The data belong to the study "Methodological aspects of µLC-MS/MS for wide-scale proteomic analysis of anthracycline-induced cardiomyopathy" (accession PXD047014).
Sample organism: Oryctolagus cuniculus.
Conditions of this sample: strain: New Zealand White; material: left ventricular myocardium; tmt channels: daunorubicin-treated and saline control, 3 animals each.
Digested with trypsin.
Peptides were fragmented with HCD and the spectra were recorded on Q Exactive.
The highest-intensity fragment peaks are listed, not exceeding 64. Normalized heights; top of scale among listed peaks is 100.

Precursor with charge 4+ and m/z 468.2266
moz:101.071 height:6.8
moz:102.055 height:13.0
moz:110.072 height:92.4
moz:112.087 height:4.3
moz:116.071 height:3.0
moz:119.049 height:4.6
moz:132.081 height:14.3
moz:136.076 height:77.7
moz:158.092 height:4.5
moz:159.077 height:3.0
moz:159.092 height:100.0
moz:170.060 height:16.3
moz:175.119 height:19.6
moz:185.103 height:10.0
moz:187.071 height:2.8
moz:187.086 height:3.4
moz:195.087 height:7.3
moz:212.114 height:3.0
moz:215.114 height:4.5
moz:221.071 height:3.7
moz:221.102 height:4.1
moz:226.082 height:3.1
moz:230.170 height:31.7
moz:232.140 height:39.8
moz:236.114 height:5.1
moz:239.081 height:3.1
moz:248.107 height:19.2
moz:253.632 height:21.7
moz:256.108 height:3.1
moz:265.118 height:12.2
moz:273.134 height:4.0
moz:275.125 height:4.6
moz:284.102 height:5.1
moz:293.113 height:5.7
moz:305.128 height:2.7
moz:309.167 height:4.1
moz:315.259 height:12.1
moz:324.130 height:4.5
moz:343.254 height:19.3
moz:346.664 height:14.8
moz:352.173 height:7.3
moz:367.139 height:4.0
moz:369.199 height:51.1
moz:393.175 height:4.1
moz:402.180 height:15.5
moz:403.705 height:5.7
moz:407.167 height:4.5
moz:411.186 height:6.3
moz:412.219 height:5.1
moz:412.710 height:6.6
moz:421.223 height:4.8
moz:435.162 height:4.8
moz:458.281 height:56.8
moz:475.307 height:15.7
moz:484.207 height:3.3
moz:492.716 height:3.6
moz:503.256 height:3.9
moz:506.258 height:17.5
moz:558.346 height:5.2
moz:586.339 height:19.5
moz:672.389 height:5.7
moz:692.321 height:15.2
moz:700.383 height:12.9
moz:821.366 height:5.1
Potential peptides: {"[+229.1629]-IDQNWYEGEHHGR": "high, 99%"}
PTMs: a TMT 6/10/11-plex tag on the N-terminus | Monoisotopic mass: 1868.8757 Da | Precursor mass error: +0.9 ppm | Explained intensity: 82% | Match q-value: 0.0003 | Precursor neutral mass: 1868.877 Da | Order not fixed by the main ion series: G8-E9
Peak identities:
moz:101.071 height:6.8 assignment:imm. Q
moz:102.055 height:13.0 assignment:imm. E
moz:110.072 height:92.4 assignment:imm. H
moz:112.087 height:4.3 assignment:imm. R-17
moz:116.071 height:3.0 assignment:unknown
moz:119.049 height:4.6 assignment:unknown
moz:132.081 height:14.3 assignment:unknown
moz:136.076 height:77.7 assignment:imm. Y
moz:158.092 height:4.5 assignment:y1-17
moz:159.077 height:3.0 assignment:internal-EG-28
moz:159.092 height:100.0 assignment:imm. W
moz:170.060 height:16.3 assignment:unknown
moz:175.119 height:19.6 assignment:y1
moz:185.103 height:10.0 assignment:y3^2
moz:187.071 height:2.8 assignment:internal-EG
moz:187.086 height:3.4 assignment:unknown
moz:195.087 height:7.3 assignment:internal-HG
moz:212.114 height:3.0 assignment:unknown
moz:215.114 height:4.5 assignment:y2-17
moz:221.071 height:3.7 assignment:unknown
moz:221.102 height:4.1 assignment:unknown
moz:226.082 height:3.1 assignment:unknown
moz:230.170 height:31.7 assignment:cleaved tag
moz:232.140 height:39.8 assignment:y2
moz:236.114 height:5.1 assignment:unknown
moz:239.081 height:3.1 assignment:unknown
moz:248.107 height:19.2 assignment:unknown
moz:253.632 height:21.7 assignment:y4^2
moz:256.108 height:3.1 assignment:unknown
moz:265.118 height:12.2 assignment:internal-YE-28
moz:273.134 height:4.0 assignment:unknown
moz:275.125 height:4.6 assignment:internal-HH
moz:284.102 height:5.1 assignment:unknown
moz:293.113 height:5.7 assignment:internal-YE
moz:305.128 height:2.7 assignment:unknown
moz:309.167 height:4.1 assignment:unknown
moz:315.259 height:12.1 assignment:a1
moz:324.130 height:4.5 assignment:internal-GEH
moz:343.254 height:19.3 assignment:b1
moz:346.664 height:14.8 assignment:y6^2
moz:352.173 height:7.3 assignment:y3-17
moz:367.139 height:4.0 assignment:unknown
moz:369.199 height:51.1 assignment:y3
moz:393.175 height:4.1 assignment:unknown
moz:402.180 height:15.5 assignment:y7-18^2
moz:403.705 height:5.7 assignment:unknown
moz:407.167 height:4.5 assignment:unknown
moz:411.186 height:6.3 assignment:y7^2
moz:412.219 height:5.1 assignment:unknown
moz:412.710 height:6.6 assignment:unknown
moz:421.223 height:4.8 assignment:unknown
moz:435.162 height:4.8 assignment:unknown
moz:458.281 height:56.8 assignment:b2
moz:475.307 height:15.7 assignment:unknown
moz:484.207 height:3.3 assignment:y8-17^2
moz:492.716 height:3.6 assignment:y8^2
moz:503.256 height:3.9 assignment:unknown
moz:506.258 height:17.5 assignment:y4
moz:558.346 height:5.2 assignment:a3
moz:586.339 height:19.5 assignment:b3
moz:672.389 height:5.7 assignment:a4
moz:692.321 height:15.2 assignment:y6
moz:700.383 height:12.9 assignment:b4
moz:821.366 height:5.1 assignment:y7